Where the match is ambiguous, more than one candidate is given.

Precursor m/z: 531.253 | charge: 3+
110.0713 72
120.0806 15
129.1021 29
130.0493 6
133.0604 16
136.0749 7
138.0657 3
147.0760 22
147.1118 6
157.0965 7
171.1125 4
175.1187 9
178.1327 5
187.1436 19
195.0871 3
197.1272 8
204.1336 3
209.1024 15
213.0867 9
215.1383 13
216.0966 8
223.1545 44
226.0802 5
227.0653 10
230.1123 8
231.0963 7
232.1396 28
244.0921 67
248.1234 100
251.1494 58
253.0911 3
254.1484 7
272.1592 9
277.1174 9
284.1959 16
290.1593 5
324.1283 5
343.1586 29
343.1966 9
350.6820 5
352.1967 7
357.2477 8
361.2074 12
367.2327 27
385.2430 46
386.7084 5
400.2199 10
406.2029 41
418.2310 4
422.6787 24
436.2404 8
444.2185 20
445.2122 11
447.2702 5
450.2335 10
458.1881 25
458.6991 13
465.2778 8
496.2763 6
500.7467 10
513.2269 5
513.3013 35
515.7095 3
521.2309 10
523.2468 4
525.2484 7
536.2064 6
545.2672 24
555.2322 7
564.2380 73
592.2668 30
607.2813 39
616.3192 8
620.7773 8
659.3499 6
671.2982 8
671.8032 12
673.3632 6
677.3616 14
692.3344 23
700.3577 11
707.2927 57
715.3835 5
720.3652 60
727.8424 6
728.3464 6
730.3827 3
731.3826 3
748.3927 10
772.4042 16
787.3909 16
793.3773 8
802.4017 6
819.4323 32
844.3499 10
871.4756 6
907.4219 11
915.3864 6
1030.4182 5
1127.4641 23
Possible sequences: {"HLTLPDAHDADSGSR": "99%"}
Mods: none; Chemical formula: C65H102N22O25; Monoisotopic mass: 1590.7386 Da; Taxon: Homo sapiens; Precursor neutral mass: 1590.737 Da; Order taken from the database: S12-S14
Explained peaks: 564.2380 y11++; 110.0713 immonium H; 251.1494 b2+; 707.2927 y7+; 223.1545 a2+; 406.2029 y4+; 592.2668 y6+; 422.6787 y8++; 1127.4641 y11+; 677.3616 b6+; 671.8032 y13++ 13C; 844.3499 y8+; 748.3927 b7+; 500.7467 b9++; 521.2309 y5+; 175.1187 y1+; 671.2982 y13++; 465.2778 b4+; 620.7773 y12++; 555.2322 y11-H2O++; 525.2484 precursor-H2O+++; 352.1967 b3+; 659.3499 b6-H2O+; 728.3464 y14++ 13C; 727.8424 y14++; 536.2064 internal-PDAHD; 915.3864 y9+; 447.2702 b4-H2O+; 324.1283 internal-DAH; 1030.4182 y10+; 515.7095 y10++; 730.3827 b7-H2O+

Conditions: The biological material was derived from Homo sapiens. Note that fragmentation was by HCD.